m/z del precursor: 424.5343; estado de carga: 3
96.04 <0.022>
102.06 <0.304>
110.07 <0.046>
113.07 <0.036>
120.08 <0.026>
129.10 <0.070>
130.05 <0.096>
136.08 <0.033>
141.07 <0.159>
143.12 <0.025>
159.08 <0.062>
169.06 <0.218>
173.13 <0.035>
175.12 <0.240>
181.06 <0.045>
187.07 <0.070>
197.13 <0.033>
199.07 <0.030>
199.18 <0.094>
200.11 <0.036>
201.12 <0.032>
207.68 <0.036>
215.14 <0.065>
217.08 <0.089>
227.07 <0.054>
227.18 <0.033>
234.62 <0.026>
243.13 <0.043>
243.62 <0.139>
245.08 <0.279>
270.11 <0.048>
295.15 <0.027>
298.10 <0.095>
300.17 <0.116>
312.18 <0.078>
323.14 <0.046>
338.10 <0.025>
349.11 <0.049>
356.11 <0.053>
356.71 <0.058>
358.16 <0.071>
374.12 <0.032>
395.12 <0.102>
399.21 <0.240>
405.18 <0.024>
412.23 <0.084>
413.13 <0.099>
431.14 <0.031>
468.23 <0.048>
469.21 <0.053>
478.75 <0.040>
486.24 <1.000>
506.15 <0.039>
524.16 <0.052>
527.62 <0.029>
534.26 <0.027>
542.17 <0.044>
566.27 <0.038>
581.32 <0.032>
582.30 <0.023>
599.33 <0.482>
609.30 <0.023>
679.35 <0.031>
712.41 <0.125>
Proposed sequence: EGEDELLSSHR - very strong
Modified residues: none
Molecular formula: C51H82N16O22
Calculated mass: 1270.5790 Da
Precursor error: +1.7 ppm
Intensity explained: 81%
Bonds covered: 9 of 10
Precursor neutral mass: 1270.581 Da
Stretches of unproven order: E1-G2
Identified fragments: {"a1": 102.06, "imm. H": 110.07, "a2": 159.08, "b2-H2O": 169.06, "internal-LS-CO": 173.13, "y1": 175.12, "b2": 187.07, "internal-LL-CO": 199.18, "y3++": 200.11, "internal-LS": 201.12, "internal-EL-CO": 215.14, "internal-ED-CO": 217.08, "internal-ED-H2O": 227.07, "internal-LL": 227.18, "y4-H2O++": 234.62, "internal-EL": 243.13, "y4++": 243.62, "internal-ED": 245.08, "y2-NH3": 295.15, "b3-H2O": 298.10, "y5++": 300.17, "y2": 312.18, "internal-EDE-H2O": 356.11, "y6++": 356.71, "internal-DEL": 358.16, "internal-EDE": 374.12, "y3": 399.21, "y7-H2O++": 412.23, "b4-H2O": 413.13, "b4": 431.14, "y4-H2O": 468.23, "y4-NH3": 469.21, "y8++": 478.75, "y4": 486.24, "y9-H2O++": 534.26, "b5-H2O": 542.17, "y5-H2O": 581.32, "y5-NH3": 582.30, "y5": 599.33, "y6": 712.41}

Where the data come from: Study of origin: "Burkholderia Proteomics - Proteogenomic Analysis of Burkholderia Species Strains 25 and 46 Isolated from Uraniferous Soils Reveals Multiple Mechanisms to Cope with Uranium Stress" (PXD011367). The specimen is from Burkholderia sp. H5.7(2011). The digestion used trypsin. What were the spectra measured on? Q Exactive.